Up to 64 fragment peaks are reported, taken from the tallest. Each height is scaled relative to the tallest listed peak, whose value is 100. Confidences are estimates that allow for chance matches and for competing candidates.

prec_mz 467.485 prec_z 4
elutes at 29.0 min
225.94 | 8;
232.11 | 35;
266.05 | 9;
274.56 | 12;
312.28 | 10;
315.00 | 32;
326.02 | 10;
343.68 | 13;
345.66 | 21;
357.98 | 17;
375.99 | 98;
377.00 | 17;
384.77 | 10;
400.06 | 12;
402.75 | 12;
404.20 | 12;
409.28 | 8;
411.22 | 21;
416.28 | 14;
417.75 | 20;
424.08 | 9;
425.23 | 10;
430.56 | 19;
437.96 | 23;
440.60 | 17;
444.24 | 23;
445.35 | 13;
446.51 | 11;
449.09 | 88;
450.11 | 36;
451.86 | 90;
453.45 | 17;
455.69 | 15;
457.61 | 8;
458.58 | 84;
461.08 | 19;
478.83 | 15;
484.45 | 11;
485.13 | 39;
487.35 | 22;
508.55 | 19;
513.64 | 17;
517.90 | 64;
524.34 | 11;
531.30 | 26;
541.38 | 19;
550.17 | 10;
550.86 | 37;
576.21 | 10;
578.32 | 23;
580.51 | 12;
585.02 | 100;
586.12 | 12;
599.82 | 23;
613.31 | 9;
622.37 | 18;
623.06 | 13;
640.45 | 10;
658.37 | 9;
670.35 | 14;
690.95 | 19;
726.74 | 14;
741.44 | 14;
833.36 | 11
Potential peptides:
  (-17.03)-QRETTAYHESGHAVVAK - 0.95
Formula: C80H123N25O27
Theoretical neutral mass: 1865.9020 Da
Explained intensity: 18%
Bonds covered: 7 of 16
Source protein: ATP-dependent zinc metalloprotease FtsH (ftsH, A0A1E7YRT0)
Species: Acidithiobacillus caldus
Observed mass: 1865.911 Da
Order not fixed by the main ion series: Q1-A6, S10-G11, V14-K17
Marked peaks:
384.77 → y8²⁺
416.28 → y4
449.09 → y9²⁺
487.35 → y5
517.90 → y10²⁺
550.17 → b9²⁺
622.37 → b11²⁺
670.35 → b6
690.95 → b12²⁺
833.36 → b7

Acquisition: The sample was obtained from Acidithiobacillus caldus. Sample conditions: strain: DSM 8584; genome: GCF_000175575.2; setting: axenic continuous culture, 38 °C; medium: Mackintosh basal salt medium with 5 mM potassium tetrathionate, pH 2.0. The proteins were cleaved with trypsin. Note that the data were acquired on LTQ Orbitrap Elite with CID fragmentation. Fragments were measured at unit resolution, so match them within 0.5 m/z.